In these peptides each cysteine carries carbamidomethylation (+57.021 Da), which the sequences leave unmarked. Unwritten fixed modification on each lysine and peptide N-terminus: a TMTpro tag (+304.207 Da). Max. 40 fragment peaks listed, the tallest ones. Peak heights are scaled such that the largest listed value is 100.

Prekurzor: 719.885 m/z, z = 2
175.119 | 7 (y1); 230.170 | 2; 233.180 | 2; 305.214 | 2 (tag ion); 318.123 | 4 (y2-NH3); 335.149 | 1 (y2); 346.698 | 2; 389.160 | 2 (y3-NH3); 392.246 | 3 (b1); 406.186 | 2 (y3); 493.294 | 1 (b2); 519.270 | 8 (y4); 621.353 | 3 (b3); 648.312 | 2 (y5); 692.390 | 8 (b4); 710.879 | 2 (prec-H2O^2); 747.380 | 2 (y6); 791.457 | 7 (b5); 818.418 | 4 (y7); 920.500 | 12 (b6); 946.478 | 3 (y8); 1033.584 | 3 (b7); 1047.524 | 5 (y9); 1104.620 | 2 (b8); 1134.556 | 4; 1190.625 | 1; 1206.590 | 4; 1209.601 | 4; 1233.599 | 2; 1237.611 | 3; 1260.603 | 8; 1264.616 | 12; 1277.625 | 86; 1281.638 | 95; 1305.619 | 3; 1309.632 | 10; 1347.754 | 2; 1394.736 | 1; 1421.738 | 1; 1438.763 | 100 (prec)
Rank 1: STQAVELACR (0.99)
Elemental formula: C53[13C]7H104N16[15N]2O20S; Monoisotopic mass: 1437.7571 Da; Share of listed intensity explained: 43%; Bond coverage: 9 of 9; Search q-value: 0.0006; Protein match: Ataxin-10 (Atxn10, Q9ER24); Position in protein: 57-66; Organism: Rattus norvegicus

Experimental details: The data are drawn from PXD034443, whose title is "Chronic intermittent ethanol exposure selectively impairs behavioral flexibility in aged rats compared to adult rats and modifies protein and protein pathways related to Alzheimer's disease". Species of origin: Rattus norvegicus. The sample: material: hippocampus; time: aged (70 weeks old at start); tmt mix: ethanol gavage and water gavage rats; fraction: 19. Digestion of the proteins employed trypsin. Tandem mass spectra were obtained on Q Exactive HF.